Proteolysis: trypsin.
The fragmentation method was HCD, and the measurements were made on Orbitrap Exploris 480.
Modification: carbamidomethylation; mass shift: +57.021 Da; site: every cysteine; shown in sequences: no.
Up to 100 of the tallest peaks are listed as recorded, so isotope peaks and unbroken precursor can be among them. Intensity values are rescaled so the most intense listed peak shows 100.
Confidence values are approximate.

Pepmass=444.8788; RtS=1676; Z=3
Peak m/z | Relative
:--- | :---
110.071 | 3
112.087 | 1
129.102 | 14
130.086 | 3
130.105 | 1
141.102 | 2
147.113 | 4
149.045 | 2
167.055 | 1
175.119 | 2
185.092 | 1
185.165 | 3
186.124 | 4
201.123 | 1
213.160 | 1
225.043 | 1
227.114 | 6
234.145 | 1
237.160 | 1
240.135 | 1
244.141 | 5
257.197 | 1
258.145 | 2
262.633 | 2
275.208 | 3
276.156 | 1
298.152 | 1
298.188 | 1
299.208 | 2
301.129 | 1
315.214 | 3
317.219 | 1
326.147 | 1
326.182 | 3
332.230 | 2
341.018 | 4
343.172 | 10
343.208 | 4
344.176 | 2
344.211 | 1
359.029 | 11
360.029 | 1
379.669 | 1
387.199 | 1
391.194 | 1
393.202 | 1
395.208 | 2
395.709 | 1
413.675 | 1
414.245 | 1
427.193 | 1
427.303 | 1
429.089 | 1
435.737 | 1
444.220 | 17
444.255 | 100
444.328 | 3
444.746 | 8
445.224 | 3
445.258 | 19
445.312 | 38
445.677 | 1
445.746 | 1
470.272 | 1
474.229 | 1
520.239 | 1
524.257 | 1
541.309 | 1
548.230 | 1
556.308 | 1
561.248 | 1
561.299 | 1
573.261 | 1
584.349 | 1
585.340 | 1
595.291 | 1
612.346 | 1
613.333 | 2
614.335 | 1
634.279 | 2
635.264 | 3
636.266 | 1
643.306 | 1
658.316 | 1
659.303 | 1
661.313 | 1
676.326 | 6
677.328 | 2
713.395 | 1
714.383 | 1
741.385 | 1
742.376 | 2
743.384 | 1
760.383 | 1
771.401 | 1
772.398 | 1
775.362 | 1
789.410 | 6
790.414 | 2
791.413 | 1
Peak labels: 147.113 -> y1 +K; 387.199 -> b3 +RTE; 524.257 -> b4 +H; 262.633 -> b4^2+; 595.291 -> b5 +A; 298.152 -> b5^2+; 520.239 -> b9^2+; 129.102 -> y1-H2O; 130.086 -> y1-NH3; 561.248 -> y5-CH4SO; 110.071 -> imm. H; 112.087 -> imm. R-NH3; 130.105 -> y1-H2O isotope
Proposed sequence: RTEHAISEDM(ox)K
Match confidence: tentative, 50%
Measured neutral mass: 1331.615 Da